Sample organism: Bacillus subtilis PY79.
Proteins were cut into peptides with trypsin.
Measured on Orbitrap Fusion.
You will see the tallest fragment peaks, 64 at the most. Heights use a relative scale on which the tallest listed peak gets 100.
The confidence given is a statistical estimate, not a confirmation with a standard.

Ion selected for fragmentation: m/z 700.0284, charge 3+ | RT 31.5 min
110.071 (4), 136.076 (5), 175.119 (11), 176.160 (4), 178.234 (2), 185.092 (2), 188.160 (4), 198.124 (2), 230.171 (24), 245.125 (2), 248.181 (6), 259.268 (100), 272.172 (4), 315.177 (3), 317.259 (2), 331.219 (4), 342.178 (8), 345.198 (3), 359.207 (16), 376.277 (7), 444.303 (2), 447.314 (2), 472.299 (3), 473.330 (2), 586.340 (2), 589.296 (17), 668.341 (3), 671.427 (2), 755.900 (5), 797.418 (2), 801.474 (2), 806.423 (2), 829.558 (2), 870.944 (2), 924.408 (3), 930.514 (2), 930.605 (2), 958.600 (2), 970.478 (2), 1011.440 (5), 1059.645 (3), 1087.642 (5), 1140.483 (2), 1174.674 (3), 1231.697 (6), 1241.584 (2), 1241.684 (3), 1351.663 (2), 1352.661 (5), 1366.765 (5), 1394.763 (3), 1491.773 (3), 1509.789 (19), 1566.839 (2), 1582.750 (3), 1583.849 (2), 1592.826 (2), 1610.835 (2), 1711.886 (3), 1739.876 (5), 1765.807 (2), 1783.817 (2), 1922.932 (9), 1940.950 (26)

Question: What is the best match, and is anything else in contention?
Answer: (tmt)-EIK(tmt)EESGYDTEPSR
Estimated confidence: 0.99
Close rivals: nothing close

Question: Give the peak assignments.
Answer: [(136.076, "imm Y"), (175.119, "y1"), (230.171, "cleaved tag"), (245.125, "y2-17"), (331.219, "a1"), (342.178, "y3-17"), (444.303, "a2"), (472.299, "b2"), (589.296, "y5"), (829.558, "b3"), (924.408, "y8"), (930.605, "a4"), (958.600, "b4"), (1011.440, "y9"), (1059.645, "a5"), (1087.642, "b5"), (1140.483, "y10"), (1174.674, "b6"), (1231.697, "b7"), (1366.765, "a8"), (1394.763, "b8"), (1491.773, "b9-18"), (1509.789, "b9"), (1592.826, "b10-18"), (1610.835, "b10"), (1711.886, "a11"), (1739.876, "b11")]